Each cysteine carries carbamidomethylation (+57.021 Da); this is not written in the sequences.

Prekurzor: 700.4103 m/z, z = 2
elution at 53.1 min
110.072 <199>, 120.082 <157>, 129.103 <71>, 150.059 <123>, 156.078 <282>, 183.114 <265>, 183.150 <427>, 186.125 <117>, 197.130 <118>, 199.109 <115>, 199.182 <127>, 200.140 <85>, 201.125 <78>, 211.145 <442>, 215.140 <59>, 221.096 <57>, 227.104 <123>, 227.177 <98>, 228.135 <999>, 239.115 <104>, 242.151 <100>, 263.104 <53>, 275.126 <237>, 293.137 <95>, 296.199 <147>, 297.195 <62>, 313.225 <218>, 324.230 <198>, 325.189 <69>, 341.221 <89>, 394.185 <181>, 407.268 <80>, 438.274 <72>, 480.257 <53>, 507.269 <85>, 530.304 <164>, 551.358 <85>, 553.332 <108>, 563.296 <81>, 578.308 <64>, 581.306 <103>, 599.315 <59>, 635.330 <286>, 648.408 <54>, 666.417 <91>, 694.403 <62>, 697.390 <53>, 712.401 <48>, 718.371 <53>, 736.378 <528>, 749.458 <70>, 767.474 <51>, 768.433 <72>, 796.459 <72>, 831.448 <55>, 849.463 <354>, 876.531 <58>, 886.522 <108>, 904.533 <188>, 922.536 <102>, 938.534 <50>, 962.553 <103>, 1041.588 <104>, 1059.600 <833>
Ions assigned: 228.135 = b3, 1059.600 = y10, 736.378 = y7, 211.145 = internal LP, 183.150 = internal LP-CO, 849.463 = y8, 635.330 = y6, 156.078 = y1, 275.126 = y2-H2O, 313.225 = a4, 110.072 = imm(H), 324.230 = internal LPL, 394.185 = y3, 530.304 = y10^2, 199.182 = internal LL-CO, 197.130 = internal LT-H2O, 1041.588 = y10-H2O, 239.115 = internal TH, 962.553 = y9, 242.151 = internal GAI, 227.177 = internal LL, 293.137 = y2, 341.221 = b4, 551.358 = b6, 507.269 = y4, 200.140 = a3, 438.274 = b5, 578.308 = y5, 215.140 = internal LT, 831.448 = y8-H2O, 718.371 = y7-H2O
Shortlist:
1) AGVLPLLTGAITHH (firm, 99%)
Mods: none; Calculated monoisotopic mass: 1398.7983 Da; Mass error: +5.5 ppm; Cleavages seen: 11 of 13; Source protein: Armadillo repeat-containing protein 6 (ARMC6, Q6NXE6); Protein positions: 219-232; Precursor neutral mass: 1398.806 Da

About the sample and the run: Organism: Homo sapiens. MS/MS fragmentation: HCD.